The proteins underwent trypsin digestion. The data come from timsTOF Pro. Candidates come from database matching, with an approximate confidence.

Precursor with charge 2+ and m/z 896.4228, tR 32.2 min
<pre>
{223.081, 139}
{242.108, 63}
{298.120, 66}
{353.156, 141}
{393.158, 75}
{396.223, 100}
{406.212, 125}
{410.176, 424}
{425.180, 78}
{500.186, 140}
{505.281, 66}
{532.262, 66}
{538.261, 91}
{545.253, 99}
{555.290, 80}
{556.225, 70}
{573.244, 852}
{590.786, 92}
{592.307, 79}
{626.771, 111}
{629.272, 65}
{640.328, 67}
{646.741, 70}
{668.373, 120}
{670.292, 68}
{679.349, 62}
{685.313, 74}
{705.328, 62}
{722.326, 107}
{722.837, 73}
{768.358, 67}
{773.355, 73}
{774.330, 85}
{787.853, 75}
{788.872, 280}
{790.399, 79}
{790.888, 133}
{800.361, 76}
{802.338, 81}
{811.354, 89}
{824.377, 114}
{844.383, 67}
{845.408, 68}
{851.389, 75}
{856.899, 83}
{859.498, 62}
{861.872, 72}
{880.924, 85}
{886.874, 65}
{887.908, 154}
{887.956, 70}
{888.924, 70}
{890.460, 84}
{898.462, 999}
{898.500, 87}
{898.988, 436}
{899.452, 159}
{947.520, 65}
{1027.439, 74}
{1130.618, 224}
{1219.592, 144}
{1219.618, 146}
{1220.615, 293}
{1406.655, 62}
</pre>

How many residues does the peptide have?
17 residues long.

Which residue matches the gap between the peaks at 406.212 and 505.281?
Between the peaks lies a gap of 99.069, matching valine (V), for which the residue mass is 99.068.

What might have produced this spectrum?
1) TNHGYPELNSSSVGMAK [99%]

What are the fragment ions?
ion	m/z
b3	353.156
b4-NH3	393.158
y4	406.212
b4	410.176
y5	505.281
b5-NH3	556.225
b5	573.244
y6	592.307
b6	670.292
y7	679.349
b13-NH3 2+	685.313
b14 2+	722.326
b15 2+	787.853
y15 2+	788.872
precursor-NH3 2+	887.908
y12	1219.592

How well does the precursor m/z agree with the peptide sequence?
The error is +3.0 ppm relative to the theoretical m/z of 896.4202.

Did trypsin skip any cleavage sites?
No.

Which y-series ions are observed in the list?
y4, y5, y6, y7, y12 and y15.